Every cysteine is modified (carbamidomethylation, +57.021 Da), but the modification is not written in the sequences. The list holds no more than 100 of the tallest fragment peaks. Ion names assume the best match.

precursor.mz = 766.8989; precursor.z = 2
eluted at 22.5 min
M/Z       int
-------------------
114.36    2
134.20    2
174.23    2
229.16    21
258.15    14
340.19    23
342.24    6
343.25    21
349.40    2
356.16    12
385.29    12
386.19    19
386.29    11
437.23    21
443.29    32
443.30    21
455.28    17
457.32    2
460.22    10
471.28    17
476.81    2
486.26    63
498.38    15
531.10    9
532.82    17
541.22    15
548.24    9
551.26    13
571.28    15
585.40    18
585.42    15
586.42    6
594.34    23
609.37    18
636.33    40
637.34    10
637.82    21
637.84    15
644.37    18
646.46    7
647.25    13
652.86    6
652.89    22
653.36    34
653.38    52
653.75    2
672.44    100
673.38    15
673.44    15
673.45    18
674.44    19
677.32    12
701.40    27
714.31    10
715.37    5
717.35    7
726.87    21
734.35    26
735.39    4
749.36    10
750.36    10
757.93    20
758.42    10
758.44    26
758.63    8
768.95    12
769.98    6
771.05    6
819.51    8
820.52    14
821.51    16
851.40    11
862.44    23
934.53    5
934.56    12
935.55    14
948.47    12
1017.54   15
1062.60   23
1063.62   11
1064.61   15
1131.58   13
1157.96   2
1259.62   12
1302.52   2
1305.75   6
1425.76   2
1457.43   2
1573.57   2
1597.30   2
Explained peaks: b2 or y2 229.16, b3 342.24, y3 385.29, a4 443.29, b4 471.28, y4 498.38, a5 571.28, y5 585.40, y11^2 or b11^2 652.89, y6 672.44, y6 isotope 673.38, b12^2 or y12-H2O^2 701.40, b6 714.31, b6 isotope 715.37, precursor-H2O^2 757.93, y7 819.51, y8 934.56, b8 948.47, b9-H2O 1017.54, y9 1062.60, y9 isotope 1063.62, b10-NH3 1131.58
Peptide matches:
  IDLEQDFSSLRPI | 99%
Modifications: none; Formula: C68H109N17O23; Theoretical neutral mass: 1531.7882 Da; Bonds covered: 8 of 12; From protein: FAS1 domain-containing protein YLR001C (YLR001C, Q07895); Position in protein: 385-397; Measured neutral mass: 1531.783 Da; Order taken from the database: I1-L3, R11-I13

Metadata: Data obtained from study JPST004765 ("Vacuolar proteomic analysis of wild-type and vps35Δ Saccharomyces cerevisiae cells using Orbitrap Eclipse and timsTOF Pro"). Biological source: Saccharomyces cerevisiae. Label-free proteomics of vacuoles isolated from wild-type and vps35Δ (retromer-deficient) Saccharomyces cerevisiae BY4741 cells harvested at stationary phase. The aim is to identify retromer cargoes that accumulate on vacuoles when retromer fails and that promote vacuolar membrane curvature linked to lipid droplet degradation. The sample: strain: BY4741; material: isolated vacuoles; genotype: wild type; time: stationary phase. The protease used was trypsin. Fragment m/z values are accurate only to about 0.5.